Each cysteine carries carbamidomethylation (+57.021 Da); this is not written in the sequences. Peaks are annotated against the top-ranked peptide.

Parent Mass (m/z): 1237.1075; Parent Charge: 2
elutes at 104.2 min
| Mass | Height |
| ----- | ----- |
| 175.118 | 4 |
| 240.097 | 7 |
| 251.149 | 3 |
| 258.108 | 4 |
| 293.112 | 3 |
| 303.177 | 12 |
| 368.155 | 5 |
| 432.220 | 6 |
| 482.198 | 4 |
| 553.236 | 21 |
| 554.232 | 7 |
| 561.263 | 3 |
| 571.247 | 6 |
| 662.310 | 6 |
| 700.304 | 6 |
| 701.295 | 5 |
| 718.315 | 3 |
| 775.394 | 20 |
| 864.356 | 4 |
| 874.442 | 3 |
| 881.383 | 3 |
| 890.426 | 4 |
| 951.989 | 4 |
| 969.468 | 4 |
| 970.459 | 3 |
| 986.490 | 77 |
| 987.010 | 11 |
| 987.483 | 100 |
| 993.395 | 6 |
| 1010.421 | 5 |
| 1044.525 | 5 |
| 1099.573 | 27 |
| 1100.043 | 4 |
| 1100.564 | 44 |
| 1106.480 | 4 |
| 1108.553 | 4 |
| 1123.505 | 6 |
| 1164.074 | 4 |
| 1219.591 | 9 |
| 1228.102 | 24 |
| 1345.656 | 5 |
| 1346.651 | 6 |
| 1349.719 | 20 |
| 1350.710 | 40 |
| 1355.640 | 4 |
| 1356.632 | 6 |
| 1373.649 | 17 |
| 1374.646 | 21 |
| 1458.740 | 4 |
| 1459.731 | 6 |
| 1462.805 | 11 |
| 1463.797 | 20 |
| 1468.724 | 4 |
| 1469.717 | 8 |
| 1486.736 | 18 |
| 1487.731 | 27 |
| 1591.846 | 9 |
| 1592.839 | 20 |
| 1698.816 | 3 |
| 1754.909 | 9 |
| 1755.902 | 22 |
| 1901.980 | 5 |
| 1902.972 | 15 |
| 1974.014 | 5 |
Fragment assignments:
y1 +R 175.118
y2 +Q 303.177
y3 +E 432.220
y4 +E 561.263
y5 +T 662.310
y6 +L 775.394
y7 +N[Deamidated] 890.426
y8 +P 987.483
y9 +L 1100.564
y11 +LH 1350.710
y12 +I 1463.797
y13 +E 1592.839
y14 +Y 1755.902
y15 +F 1902.972
y15(2+) 951.989
y16 +A 1974.014
y17(2+) +N 1044.525
y18(2+) +Q 1108.553
b2 +EQ 258.108
b5 +QNA 571.247
b6 +F 718.315
b7 +Y 881.383
b8 +E 1010.421
b9 +I 1123.505
b11 +LH 1373.649
b12 +L 1486.736
b14 +PN[Deamidated] 1698.816
y8-18 969.468
y8-17 970.459
y10-18 1219.591
y18-17(2+) 1100.043
y19-17(2+) 1164.074
b2-18 240.097
b3-18 368.155
b4-18 482.198
b5-18 553.236
b6-18 700.304
b6-17 701.295
b7-17 864.356
b8-17 993.395
b9-17 1106.480
b11-18 1355.640
b11-17 1356.632
b12-18 1468.724
b12-17 1469.717
a11 1345.656
a12 1458.740
precursor-18(2+) 1228.102
internal LH 251.149
internal YE 293.112
a11 13C 1346.651
b11 13C 1374.646
a12 13C 1459.731
b12 13C 1487.731
Peptide: EQQNAFYEILHLPN[Deamidated]LTEEQR
Certainty: 99%
Mods: deamidation on N14 | Molecular formula: C109H165N29O37 | Error: +3.4 ppm | Explained intensity: 77% | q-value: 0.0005 | Protein match: Immunoglobulin G-binding protein A (spa, P38507) | Location: 277-296 | Taxon: Staphylococcus aureus | Neutral mass: 2472.200 Da | Order not fixed by the main ion series: E1-Q2, L10-H11

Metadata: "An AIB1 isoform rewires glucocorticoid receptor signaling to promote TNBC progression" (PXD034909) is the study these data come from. Source organism: Homo sapiens. Experimental condition: strain: HEK-293T; material: cells; genotype: transient overexpression of murine AIB1 exon 5 skipped isoform (AIB1∆5); time: 24 h after transfection; treatment: pull-down with anti-AIB1 antibody; extract: AIB1 immunoprecipitate. Proteolytic enzyme: trypsin. Tandem mass spectra were obtained on Orbitrap Fusion Lumos by means of HCD fragmentation.